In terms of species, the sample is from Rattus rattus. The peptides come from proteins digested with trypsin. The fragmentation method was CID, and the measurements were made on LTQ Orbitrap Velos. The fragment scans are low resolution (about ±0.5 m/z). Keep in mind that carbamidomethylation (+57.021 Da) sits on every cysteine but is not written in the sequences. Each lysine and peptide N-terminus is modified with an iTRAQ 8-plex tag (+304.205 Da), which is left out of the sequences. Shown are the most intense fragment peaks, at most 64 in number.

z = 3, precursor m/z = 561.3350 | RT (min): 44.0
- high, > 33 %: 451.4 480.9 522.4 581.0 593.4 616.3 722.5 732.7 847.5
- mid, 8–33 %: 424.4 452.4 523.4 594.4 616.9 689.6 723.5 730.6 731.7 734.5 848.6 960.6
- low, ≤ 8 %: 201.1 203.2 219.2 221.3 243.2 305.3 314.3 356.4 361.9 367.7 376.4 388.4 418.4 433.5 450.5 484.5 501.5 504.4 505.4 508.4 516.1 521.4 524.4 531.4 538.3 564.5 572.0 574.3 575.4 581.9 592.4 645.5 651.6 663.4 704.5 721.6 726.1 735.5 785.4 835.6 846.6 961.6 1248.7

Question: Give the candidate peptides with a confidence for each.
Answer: AESAALIEAAK
Conf.: firm

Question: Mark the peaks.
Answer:
451.4,y1
480.9,b7 2+
522.4,y2
581.0,b9 2+
847.5,b6
593.4,y3
722.5,y4
616.3,b10 2+
734.5,b5
424.4,b6 2+
848.6,b6 M+1
523.4,y2 M+1
452.4,y1 M+1
960.6,b7
723.5,y4 M+1
594.4,y3 M+1
572.0,b9-H2O 2+
735.5,b5 M+1
367.7,b5 2+
418.4,y5 2+
704.5,y4-H2O
835.6,y5
663.4,b4
961.6,b7 M+1
592.4,b3
504.4,y2-H2O
376.4,b1
574.3,b3-H2O
564.5,a3
361.9,y4 2+

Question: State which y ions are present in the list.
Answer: y1, y2, y3, y4 and y5.